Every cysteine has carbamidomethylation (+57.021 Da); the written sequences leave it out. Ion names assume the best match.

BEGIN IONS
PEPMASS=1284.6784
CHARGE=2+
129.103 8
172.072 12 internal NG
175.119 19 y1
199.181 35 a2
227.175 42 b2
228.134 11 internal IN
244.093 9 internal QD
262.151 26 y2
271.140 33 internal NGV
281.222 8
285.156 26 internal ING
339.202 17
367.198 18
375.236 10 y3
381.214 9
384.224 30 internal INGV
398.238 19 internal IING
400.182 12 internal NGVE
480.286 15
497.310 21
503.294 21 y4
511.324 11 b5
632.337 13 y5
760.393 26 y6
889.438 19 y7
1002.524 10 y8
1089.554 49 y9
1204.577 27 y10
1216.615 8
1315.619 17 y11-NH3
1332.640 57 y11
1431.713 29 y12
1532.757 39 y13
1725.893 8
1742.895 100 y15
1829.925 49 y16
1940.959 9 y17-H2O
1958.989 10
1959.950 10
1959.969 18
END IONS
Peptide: IIINGVESPLTVQDSLEQEQISR
Certainty: 99%
Mods: none
Precursor error: -0.8 ppm

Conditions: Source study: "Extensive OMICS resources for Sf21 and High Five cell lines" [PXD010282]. The study's record names Spodoptera frugiperda and Trichoplusia ni. Conditions of this sample: strain: Sf21; material: cells; extract: tryptic peptides, high pH reversed-phase prefractionated; method: MaxQuant Andromeda peak list, HCD FTMS. Proteolysis: trypsin. Fragment peaks have been charge-reduced to 1+ wherever their charge could be determined.